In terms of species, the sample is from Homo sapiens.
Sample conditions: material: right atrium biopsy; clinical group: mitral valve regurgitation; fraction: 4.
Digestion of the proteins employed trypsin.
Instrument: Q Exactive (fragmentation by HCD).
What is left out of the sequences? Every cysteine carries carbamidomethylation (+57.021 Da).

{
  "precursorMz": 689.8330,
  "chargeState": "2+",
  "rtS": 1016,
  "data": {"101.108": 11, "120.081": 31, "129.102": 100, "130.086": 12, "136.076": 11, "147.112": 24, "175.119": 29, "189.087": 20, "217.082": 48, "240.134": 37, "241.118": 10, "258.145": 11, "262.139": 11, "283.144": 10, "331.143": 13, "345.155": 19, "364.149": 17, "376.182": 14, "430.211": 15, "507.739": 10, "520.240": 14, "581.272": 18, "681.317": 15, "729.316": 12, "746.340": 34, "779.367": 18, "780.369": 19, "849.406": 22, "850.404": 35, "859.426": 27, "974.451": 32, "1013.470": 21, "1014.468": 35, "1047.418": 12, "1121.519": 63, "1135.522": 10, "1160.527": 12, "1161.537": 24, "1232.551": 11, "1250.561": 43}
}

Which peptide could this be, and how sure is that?
1. KEFDINQQNS(fo)K (high, 90%)

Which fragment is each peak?
101.108 [a1], 120.081 [immonium F], 129.102 [y1-H2O], 130.086 [y1-NH3], 147.112 [y1], 240.134 [b2-H2O], 241.118 [b2-NH3], 258.145 [b2], 262.139 [y2], 376.182 [y3], 520.240 [b4], 681.317 [parent-NH3++], 729.316 [y6-NH3], 746.340 [y6], 859.426 [y7], 974.451 [y8], 1121.519 [y9], 1232.551 [b10], 1250.561 [y10]

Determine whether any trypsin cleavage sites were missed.
1 (after K1).

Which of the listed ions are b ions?
b2, b4 and b10.